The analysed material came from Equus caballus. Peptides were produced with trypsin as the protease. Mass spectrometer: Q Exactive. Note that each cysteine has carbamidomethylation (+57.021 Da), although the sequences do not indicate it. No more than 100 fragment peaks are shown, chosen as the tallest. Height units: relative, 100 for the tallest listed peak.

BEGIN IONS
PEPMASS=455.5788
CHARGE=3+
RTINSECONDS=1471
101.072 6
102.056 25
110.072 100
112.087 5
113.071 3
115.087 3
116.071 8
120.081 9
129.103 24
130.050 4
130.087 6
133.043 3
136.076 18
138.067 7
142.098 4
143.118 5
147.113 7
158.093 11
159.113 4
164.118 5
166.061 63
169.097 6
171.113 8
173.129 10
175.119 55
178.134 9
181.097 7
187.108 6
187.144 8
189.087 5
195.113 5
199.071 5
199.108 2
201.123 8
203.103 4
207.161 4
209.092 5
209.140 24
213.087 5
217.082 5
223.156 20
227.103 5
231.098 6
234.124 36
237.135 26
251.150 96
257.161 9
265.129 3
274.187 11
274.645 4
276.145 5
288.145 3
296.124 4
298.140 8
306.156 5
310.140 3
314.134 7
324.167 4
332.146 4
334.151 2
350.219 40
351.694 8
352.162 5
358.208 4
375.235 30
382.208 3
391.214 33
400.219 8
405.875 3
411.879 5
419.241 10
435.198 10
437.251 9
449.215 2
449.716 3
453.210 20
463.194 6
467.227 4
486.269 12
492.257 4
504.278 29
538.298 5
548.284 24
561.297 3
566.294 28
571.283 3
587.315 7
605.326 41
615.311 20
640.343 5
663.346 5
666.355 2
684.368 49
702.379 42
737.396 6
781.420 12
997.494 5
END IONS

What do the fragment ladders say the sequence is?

Given a precursor m/z of 455.5788 and a charge of 3+, the neutral mass equals 1363.715 Da.

From the C-terminus, the y series, with water plus one proton (19.018) as its origin:
y1 175.119: +156.101 = R
y2 274.187: +99.068 = V
y3 375.235: +101.048 = T
y4 504.278: +129.043 = E
y5 605.326: +101.048 = T
y6 702.379: +97.053 = P
Interval from the last y ion to the full peptide (MH+): 662.34 = a gap, not read here

We read the b series from the N-terminus, starting from a proton (1.007):
b2 251.150: +250.143 = a gap (could be H + L/I, in either order)
b3 350.219: +99.069 = V
b4 437.251: +87.032 = S
b5 566.294: +129.043 = E
b6 663.346: +97.052 = P

Combined: {250.143}VSEPPTETVR. These steps give only the mass of each gap.

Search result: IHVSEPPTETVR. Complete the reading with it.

IH accounts for the 250.143 gap (calc. 250.143).
The whole peptide comes to 1363.710 Da, against 1363.715 measured.

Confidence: 99%
Peak annotations: y1 = 175.119, y2 = 274.187, y3 = 375.235, y4 = 504.278, y5 = 605.326, y6 = 702.379, y6^2+ = 351.694, y7^2+ = 400.219, b2 = 251.150, b3 = 350.219, b4 = 437.251, b5 = 566.294, b6 = 663.346, y1-NH3 = 158.093, y2-NH3 = 257.161, y3-NH3 = 358.208, y4-H2O = 486.269, y5-H2O = 587.315, y6-H2O = 684.368, y7-H2O = 781.420, y7-H2O^2+ = 391.214, y9-H2O = 997.494, b4-H2O = 419.241, b5-H2O = 548.284, b5-H2O^2+ = 274.645, a2 = 223.156, a5 = 538.298, internal-VS-CO = 159.113, internal-VS-H2O = 169.097, internal-PT-CO = 171.113, internal-TV-CO = 173.129, internal-PT-H2O = 181.097, internal-VS = 187.108, internal-SE-CO = 189.087, internal-PP = 195.113, internal-SE-H2O = 199.071, internal-PT = 199.108, internal-TV = 201.123, internal-TE-CO = 203.103, internal-EP-H2O = 209.092, internal-HV-CO = 209.140, internal-TE-H2O = 213.087, internal-SE = 217.082, internal-EP = 227.103, internal-TE = 231.098, internal-HV = 237.135, internal-SEP-H2O = 296.124, internal-HVS-H2O = 306.156, internal-SEP = 314.134, internal-HVS = 324.167, internal-TET = 332.146, internal-HVSE = 453.210, immonium E = 102.056, immonium H = 110.072, immonium R-NH3 = 112.087